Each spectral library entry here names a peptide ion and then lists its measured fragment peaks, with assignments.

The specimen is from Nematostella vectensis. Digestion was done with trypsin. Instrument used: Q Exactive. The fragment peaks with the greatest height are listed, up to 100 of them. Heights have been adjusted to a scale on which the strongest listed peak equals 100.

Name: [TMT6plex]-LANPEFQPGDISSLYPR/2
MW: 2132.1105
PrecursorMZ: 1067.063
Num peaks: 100
100.103 3
101.071 2 Imm-Q
102.055 2 Imm-E
110.071 7
112.087 2 Imm-R-NH3
115.086 4
120.081 5 Imm-F
133.043 3
136.075 7 Imm-Y
138.054 2
140.047 15
140.081 2
150.054 2
158.092 2 y1-NH3+
158.135 8
164.047 2
168.065 4
169.133 3
175.118 11 y1+
176.159 16
182.057 2
188.159 11
197.128 2
199.107 3 int(PE-CO)
204.086 2
212.102 2 int(NP)
227.102 8 int(PE)
229.167 2
230.095 4
230.169 100 cleaved tag
248.180 3
255.144 11 y2-NH3+
258.090 5
270.108 6 int(PGD)
272.171 11 y2+
289.094 2
301.243 4
307.105 5
313.242 2
315.258 22 a1+
325.115 3
329.238 4
340.185 2
343.253 34 b1+
355.195 3
369.209 2
374.171 2 int(PEF)
376.275 12
383.192 2 int(PGDI)
386.259 2
386.295 8 a2+
414.290 29 b2+
418.206 3 y3-NH3+
435.234 4 y3+
483.311 3
484.185 2
489.358 3
500.337 11 a3+
502.228 2 int(PEFQ)
528.332 45 b3+
572.322 6
581.009 3
581.343 3
602.443 2
625.386 2 b4+
635.350 2 y5+
687.348 7
698.417 2
722.379 3 y6+
726.431 4 a5+
737.406 2 b5-NH3+
754.427 13 b5+
810.529 2
835.464 27 y7+
873.500 3 a6+
901.494 9 b6+
918.520 3
1001.557 3 a7+
1007.508 2 y9+
1029.552 14 b7+
1052.557 2
1058.551 3 parent-NH3++
1059.048 8 parent-NH3++ 13C
1104.566 18 y10+
1215.607 4
1232.620 3 y11+
1298.647 3 b10+
1379.686 7 y12+
1588.781 2
1605.784 10 y14+
1606.788 25
1702.796 2 y15-NH3+
1720.831 6
1790.866 3 y16+
1791.870 10
1802.832 2
1904.964 3
1958.953 3
1975.990 7
1976.984 15
Match confidence: 0.99

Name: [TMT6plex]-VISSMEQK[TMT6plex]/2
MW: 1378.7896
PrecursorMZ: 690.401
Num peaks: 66
100.103 2
158.135 4
176.159 14
188.159 8
219.146 1
229.165 2
230.169 100 cleaved tag
301.242 39 a1+
313.243 2
328.234 1
328.254 3
329.237 65 b1+
330.178 2
330.268 1
376.274 23 y1+
414.327 7 a2+
435.151 1 int(SSME)
442.321 29 b2+
458.237 1
486.322 1 y2-H2O+
487.307 4 y2-NH3+
501.358 2 a3+
504.332 22 y2+
511.342 1 b3-H2O+
529.353 14 b3+
588.390 2 a4+
598.374 4 b4-H2O+
607.286 1
611.836 2
615.363 2 y3-H2O+
616.385 13 b4+
633.375 14 y3+
675.396 2
694.314 2
719.430 4 a5+
729.414 3 b5-H2O+
747.424 9 b5+
764.414 11 y4+
780.349 1
781.349 3
833.435 1 y5-H2O+
848.473 3 a6+
851.446 16 y5+
876.467 19 b6+
893.506 2
894.432 4
920.466 3 y6-H2O+
938.478 36 y6+
957.018 1
976.529 3 a7+
993.508 1
1004.524 10 b7+
1005.505 1
1021.551 1
1022.535 8
1033.552 2 y7-H2O+
1051.561 43 y7+
1065.534 2
1150.630 13
1192.646 2
1203.654 2
1204.647 10
1221.666 26
1222.664 99
1333.786 2
1361.781 10
Match confidence: 0.99

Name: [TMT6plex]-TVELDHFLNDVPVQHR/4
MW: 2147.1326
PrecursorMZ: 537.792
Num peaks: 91
101.071 3 Imm-Q
102.055 4 Imm-E
110.071 77 Imm-H
112.087 2 Imm-R-NH3
116.070 1
120.081 21 Imm-F
155.092 2
158.092 4 y1-NH3+
169.133 26 int(VP-CO)
175.118 36 y1+
176.159 1
187.107 2
197.128 9 int(VP)
201.648 1
225.097 3 int(DH-CO)
228.133 1 int(LN)
230.076 3 int(ND)
230.169 3 cleaved tag
233.164 6 int(FL-CO)
236.066 2
248.113 3
252.144 5
253.092 2 int(DH)
257.139 2 int(HF-CO)
261.159 5 int(FL)
266.124 3 int(QH)
277.140 1
285.133 3 int(HF)
294.166 1 y2-H2O+
295.150 8 y2-NH3+
312.176 11 y2+
325.185 5 int(PVQ)
331.216 6 b1+
343.160 3 int(LND)
362.193 1
375.201 2 int(FLN)
380.205 1
393.186 2
400.159 2 int(DHF)
402.290 1 a2+
405.198 4
406.181 4
422.224 5 y3-H2O+
423.207 5 y3-NH3+
430.285 9 b2+
434.249 2
439.230 1
439.749 2
440.235 35 y3+
462.246 4 int(PVQH)
479.271 2
480.251 1
490.228 5 int(FLND)
531.333 1 a3+
559.327 15 b3+
576.322 2
619.328 9 y5-NH3+
627.285 5
635.850 3
636.355 38 y5+
649.355 1
672.411 6 b4+
689.436 3
706.860 1
735.426 3 y6+
742.310 2
769.425 1 b5-H2O+
786.432 2
787.436 58 b5+
896.501 25 a6+
906.484 9 b6-H2O+
924.495 100 b6+
1025.559 3
1043.568 15 a7+
1053.552 4 b7-H2O+
1071.563 46 b7+
1074.658 20
1156.651 3 a8+
1166.637 2 b8-H2O+
1184.647 20 b8+
1235.682 2
1253.669 3
1271.702 99
1280.679 2 b9-H2O+
1298.688 18 b9+
1369.724 2
1395.704 6 b10-H2O+
1413.715 51 b10+
1467.762 1
1484.790 2 a11+
1512.784 1 b11+
Match confidence: 0.99

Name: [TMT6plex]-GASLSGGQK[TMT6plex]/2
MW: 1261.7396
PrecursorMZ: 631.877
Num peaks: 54
100.103 1
110.071 2
140.047 4
158.135 3
175.118 2
176.159 9
188.159 6
229.166 2
230.169 55 cleaved tag
248.180 3
259.196 3 a1+
287.191 11 b1+
330.233 8 a2+
358.228 11 b2+
376.275 16 y1+
417.264 4 a3+
427.249 1 b3-H2O+
433.296 1
445.260 16 b3+
460.252 1
504.333 4 y2+
526.861 1
530.348 7 a4+
540.334 2 b4-H2O+
547.281 2
558.343 12 b4+
561.355 5 y3+
574.284 1
599.865 3
618.375 12 y4+
622.824 1
643.394 1
645.375 9 b5+
702.395 5 b6+
705.407 19 y5+
748.393 2
759.417 5 b7+
776.444 2
818.491 6 y6+
859.481 4 a8+
887.473 9 b8+
905.512 11
946.492 1
948.487 3
976.559 4 y8+
1033.581 13
1069.583 1
1075.588 3
1086.606 2
1087.598 9
1104.618 40
1105.615 100
1232.731 3
1244.733 10
Match confidence: 0.99

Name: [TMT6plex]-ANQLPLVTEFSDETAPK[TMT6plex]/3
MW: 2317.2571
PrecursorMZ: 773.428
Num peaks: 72
102.055 3 Imm-E
110.071 1
120.081 15 Imm-F
176.159 2
183.112 3 int(VT-H2O)
183.149 6 int(LP-CO)
185.091 1
201.123 2 int(VT)
203.065 3 int(SD)
203.102 2 int(TE-CO)
211.143 9 int(LP)
213.086 4 int(TE-H2O)
230.169 12 cleaved tag
231.097 10 int(TE)
231.112 2
235.107 2 int(FS)
245.076 3 int(DE)
249.122 1
258.160 1
259.106 1
282.216 1
301.206 1 b1+
310.102 1
310.211 4 int(PLV)
312.154 2
315.201 1
316.198 3
328.112 3
332.107 2 int(SDE)
332.124 2 int(FSD-H2O)
350.134 2 int(FSD)
376.274 16 y1+
378.165 2 int(TEF)
393.248 13
397.132 1
411.258 2 int(PLVT)
415.143 2
415.249 3 b2+
432.275 1
461.166 1
472.324 2
473.327 100 y2+
479.176 2 int(EFSD)
515.312 3 a3+
522.290 1
526.354 1 y3-H2O+
540.300 1 int(PLVTE)
543.307 29 b3+
544.202 1
544.364 17 y3+
562.212 2
580.222 1
628.395 8 a4+
645.411 12 y4+
655.390 2
656.390 70 b4+
753.443 19 b5+
756.443 2 y5-H2O+
838.530 3 a6+
866.526 32 b6+
889.483 4 y6+
937.600 3 a7+
958.500 1 y7-H2O+
965.594 21 b7+
976.511 5 y7+
1048.631 6 b8-H2O+
1066.642 9 b8+
1123.580 2 y8+
1177.674 3 b9-H2O+
1195.684 5 b9+
1342.753 1 b10+
1545.851 1
Match confidence: 0.99